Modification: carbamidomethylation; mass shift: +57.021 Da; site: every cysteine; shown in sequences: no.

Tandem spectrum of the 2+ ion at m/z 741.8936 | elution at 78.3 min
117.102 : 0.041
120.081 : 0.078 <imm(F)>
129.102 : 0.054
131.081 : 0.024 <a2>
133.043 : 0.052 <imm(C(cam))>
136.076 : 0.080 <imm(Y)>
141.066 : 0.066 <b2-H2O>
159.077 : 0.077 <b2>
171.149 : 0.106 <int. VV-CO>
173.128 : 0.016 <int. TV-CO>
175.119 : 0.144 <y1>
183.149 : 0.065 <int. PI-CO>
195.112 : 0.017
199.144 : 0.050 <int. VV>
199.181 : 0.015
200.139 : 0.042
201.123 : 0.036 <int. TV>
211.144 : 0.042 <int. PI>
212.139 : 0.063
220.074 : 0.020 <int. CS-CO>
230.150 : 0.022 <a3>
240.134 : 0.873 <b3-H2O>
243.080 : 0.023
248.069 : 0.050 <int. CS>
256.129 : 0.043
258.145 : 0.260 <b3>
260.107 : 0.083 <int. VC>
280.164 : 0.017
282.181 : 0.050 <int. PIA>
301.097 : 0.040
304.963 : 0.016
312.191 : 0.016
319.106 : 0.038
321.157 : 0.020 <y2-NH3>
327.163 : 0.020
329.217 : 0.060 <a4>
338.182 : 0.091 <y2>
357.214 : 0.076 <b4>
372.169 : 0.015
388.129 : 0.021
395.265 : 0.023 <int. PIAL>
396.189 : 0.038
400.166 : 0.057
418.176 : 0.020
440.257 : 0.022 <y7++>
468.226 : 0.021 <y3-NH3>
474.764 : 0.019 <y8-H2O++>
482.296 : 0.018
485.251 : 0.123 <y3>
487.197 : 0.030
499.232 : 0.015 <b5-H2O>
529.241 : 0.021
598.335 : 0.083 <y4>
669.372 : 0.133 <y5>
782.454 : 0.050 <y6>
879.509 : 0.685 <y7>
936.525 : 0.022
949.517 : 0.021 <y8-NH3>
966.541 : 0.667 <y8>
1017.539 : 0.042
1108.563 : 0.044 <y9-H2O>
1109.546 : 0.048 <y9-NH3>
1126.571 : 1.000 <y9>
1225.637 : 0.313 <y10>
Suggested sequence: GTVVCSPIALFYR
How sure: 99%
Not ruled out: none
Mods: only the fixed ones | Chemical formula: C68H107N17O18S | Theoretical neutral mass: 1481.7701 Da | Mass error: +1.7 ppm | Share of listed intensity explained: 89% | Residues the ladder does not order: G1-T2

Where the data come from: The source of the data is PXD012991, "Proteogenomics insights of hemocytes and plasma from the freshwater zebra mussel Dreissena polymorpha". Sample species: Dreissena polymorpha. Proteins were cut into peptides with trypsin. Note that the instrument was Q Exactive.